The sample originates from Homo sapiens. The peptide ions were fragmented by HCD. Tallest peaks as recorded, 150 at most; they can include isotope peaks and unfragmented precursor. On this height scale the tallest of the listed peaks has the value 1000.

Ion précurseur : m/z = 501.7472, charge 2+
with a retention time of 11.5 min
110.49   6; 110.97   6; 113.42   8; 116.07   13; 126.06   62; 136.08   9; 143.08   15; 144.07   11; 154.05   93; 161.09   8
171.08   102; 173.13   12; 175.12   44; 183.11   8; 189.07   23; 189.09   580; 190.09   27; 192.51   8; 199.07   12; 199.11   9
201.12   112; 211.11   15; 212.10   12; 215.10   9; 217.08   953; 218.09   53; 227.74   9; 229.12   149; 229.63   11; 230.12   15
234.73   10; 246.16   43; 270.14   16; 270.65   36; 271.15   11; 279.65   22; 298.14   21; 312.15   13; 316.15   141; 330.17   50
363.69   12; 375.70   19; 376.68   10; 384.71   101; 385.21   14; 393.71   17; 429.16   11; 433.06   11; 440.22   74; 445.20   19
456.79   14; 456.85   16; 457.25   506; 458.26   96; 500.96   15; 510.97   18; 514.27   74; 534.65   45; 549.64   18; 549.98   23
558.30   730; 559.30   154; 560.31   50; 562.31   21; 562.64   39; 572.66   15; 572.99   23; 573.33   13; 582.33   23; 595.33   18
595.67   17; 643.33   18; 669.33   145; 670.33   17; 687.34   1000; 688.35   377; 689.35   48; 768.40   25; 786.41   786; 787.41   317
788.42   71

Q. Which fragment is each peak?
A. 175.12 = y_1 | 189.09 = a_2 | 190.09 = a_2 iso1 | 199.07 = b_2-H2O | 199.11 = int(TP) | 201.12 = int(EV-CO) | 211.11 = int(EV-H2O) | 212.10 = int(PN) | 217.08 = b_2 | 218.09 = b_2 iso1 | 229.12 = int(EV) | 230.12 = int(EV) iso1 | 246.16 = y_2 | 270.65 = y_5-H2O²⁺ | 271.15 = y_5-H2O²⁺ iso1 | 279.65 = y_5²⁺ | 298.14 = b_3-H2O | 312.15 = int(VET-H2O) | 316.15 = b_3 | 330.17 = int(VET) | 384.71 = y_7-H2O²⁺ | 385.21 = y_7-H2O²⁺ iso1 | 393.71 = y_7²⁺ | 440.22 = y_4-NH3 | 445.20 = b_4 | 457.25 = y_4 | 458.26 = y_4 iso1 | 558.30 = y_5 | 559.30 = y_5 iso1 | 560.31 = y_5 iso2 | 669.33 = y_6-H2O | 670.33 = y_6-H2O iso1 | 687.34 = y_6 | 688.35 = y_6 iso1 | 689.35 = y_6 iso2 | 768.40 = y_7-H2O | 786.41 = y_7 | 787.41 = y_7 iso1 | 788.42 = y_7 iso2

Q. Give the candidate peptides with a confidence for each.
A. SEVETPNAR
Assignment confidence: high